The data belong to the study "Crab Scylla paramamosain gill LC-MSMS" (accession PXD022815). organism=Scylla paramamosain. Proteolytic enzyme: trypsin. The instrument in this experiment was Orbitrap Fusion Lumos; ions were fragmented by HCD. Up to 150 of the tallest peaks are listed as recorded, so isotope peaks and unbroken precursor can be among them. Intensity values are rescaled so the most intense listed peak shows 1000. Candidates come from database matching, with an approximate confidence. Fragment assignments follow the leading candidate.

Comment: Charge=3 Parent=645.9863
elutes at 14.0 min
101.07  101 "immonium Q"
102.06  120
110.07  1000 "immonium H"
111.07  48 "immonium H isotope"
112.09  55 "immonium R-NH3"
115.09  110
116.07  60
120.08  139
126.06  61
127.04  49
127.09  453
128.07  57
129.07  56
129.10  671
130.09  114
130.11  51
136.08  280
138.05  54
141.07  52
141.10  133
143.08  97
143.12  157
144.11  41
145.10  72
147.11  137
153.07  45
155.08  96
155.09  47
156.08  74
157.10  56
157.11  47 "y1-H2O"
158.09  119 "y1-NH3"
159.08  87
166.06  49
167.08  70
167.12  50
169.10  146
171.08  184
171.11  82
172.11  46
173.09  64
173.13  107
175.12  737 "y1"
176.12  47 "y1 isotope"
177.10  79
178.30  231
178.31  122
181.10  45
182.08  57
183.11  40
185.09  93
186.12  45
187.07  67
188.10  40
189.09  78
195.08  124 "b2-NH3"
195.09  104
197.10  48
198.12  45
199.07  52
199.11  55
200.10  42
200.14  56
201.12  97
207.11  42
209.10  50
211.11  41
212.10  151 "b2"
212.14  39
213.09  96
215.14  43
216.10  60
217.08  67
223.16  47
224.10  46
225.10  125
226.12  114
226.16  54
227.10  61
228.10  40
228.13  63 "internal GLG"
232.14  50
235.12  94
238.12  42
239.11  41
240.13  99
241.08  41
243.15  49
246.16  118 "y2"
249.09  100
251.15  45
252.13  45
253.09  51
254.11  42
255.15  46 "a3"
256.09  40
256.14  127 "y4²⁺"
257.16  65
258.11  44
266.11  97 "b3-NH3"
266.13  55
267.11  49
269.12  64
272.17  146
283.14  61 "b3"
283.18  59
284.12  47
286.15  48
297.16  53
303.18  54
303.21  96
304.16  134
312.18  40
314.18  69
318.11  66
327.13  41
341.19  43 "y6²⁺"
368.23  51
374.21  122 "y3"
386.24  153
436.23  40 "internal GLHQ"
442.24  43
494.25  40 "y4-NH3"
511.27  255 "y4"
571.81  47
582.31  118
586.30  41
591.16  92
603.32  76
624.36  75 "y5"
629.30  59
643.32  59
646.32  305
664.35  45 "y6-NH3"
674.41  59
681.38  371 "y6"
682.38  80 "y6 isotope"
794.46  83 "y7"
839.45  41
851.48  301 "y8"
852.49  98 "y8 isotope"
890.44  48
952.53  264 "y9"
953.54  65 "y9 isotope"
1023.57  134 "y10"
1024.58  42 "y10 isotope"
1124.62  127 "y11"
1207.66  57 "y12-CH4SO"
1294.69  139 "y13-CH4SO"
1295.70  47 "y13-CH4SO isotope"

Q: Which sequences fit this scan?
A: NPATGHSM[Oxidation]TATGLGLHQAR - 99%

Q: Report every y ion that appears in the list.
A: y1, y2, y3, y4, y5, y6, y7, y8, y9, y10 and y11.